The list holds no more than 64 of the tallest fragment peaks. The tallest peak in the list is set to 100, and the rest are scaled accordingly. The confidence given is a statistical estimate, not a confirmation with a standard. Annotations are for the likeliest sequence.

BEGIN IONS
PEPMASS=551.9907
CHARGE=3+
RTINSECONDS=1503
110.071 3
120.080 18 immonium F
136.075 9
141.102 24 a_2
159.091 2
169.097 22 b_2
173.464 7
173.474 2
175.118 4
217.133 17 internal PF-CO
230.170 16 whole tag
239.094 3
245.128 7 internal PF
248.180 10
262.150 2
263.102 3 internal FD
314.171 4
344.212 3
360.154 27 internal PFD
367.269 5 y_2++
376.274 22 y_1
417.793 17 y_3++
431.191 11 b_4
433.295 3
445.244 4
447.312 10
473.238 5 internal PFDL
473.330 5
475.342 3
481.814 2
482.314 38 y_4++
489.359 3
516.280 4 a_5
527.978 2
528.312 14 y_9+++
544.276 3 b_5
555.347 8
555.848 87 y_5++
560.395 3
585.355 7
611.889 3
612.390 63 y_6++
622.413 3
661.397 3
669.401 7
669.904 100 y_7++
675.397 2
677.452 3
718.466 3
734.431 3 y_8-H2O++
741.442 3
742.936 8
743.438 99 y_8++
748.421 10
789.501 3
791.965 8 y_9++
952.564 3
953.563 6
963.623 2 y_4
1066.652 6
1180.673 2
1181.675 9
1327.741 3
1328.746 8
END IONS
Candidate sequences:
#1 APFDLFETK[TMT6plex]K[TMT6plex] (confidence 99%)
Elemental formula: C73[13C]8H126N14[15N]2O20
Mass error: -2.5 ppm
Intensity explained: 77%
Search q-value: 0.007
Protein: Heat shock protein hsp90-like protein (CTHT_0068330, G0SH15)
Taxon: Chaetomium thermophilum
Measured neutral mass: 1652.950 Da
Residues the ladder does not order: none

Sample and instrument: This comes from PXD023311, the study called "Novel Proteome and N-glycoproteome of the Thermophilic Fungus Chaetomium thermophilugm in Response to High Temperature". Sample from Thermochaetoides thermophila. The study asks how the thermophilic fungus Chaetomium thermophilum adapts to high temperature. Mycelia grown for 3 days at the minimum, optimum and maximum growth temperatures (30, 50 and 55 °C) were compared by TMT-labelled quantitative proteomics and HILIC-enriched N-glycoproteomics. The digestion used trypsin. Note that the data were acquired on Q Exactive Plus with HCD fragmentation.